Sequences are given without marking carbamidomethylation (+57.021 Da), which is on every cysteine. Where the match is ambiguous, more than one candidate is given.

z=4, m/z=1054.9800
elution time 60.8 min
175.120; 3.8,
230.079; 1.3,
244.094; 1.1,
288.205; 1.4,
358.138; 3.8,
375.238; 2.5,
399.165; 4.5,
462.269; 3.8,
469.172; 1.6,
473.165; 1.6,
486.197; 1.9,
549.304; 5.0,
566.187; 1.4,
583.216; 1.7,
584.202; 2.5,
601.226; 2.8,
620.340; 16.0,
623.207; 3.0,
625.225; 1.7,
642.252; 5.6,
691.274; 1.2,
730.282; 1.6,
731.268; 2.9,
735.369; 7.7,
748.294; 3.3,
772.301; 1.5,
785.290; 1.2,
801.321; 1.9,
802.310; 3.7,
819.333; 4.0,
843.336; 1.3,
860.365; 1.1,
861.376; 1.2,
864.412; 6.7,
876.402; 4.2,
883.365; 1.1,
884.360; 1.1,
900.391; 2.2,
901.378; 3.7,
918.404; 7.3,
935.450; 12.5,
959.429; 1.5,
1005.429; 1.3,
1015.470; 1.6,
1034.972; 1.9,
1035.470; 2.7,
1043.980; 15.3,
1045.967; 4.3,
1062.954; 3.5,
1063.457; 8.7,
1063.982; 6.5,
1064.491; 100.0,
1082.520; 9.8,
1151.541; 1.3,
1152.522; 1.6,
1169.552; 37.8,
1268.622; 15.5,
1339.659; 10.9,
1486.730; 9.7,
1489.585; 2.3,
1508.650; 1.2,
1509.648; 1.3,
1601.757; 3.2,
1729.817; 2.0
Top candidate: AEDDPLQ[Deamidated]AKAYEADAQEQRGANDQDFAVSFAEDASSSLR (confidence 0.20) or AEDDPLQAKAYEADAQEQRGAN[Deamidated]DQDFAVSFAEDASSSLR (confidence 0.15) or AEDDPLQAKAYEADAQEQ[Deamidated]RGANDQDFAVSFAEDASSSLR (confidence 0.15) or AEDDPLQAKAYEADAQ[Deamidated]EQRGANDQDFAVSFAEDASSSLR (confidence 0.15)
These differ only in where the modification sits.
Observed mass: 4215.891 Da
Fragment matches for the first candidate:
ion	m/z
y(11)	1169.552
y(6)	620.340
y(12)	1268.622
y(20)^2	1043.980
y(9)	935.450
y(13)	1339.659
y(10)	1082.520
y(14)	1486.730
y(7)	735.369
y(8)	864.412
y(5)	549.304
int NDQ	358.138
y(1)	175.120
y(4)	462.269
y(15)	1601.757
y(20)-NH3^2	1035.470
y(3)	375.238
y(16)	1729.817
y(20)-H2O^2	1034.972
y(19)^2	1015.470
int NDQD	473.165
y(11)-NH3	1152.522
y(2)	288.205
y(11)-H2O	1151.541
int ND	230.079
int DQ	244.094

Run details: Species of origin: Homo sapiens. Peptide fragmentation: HCD.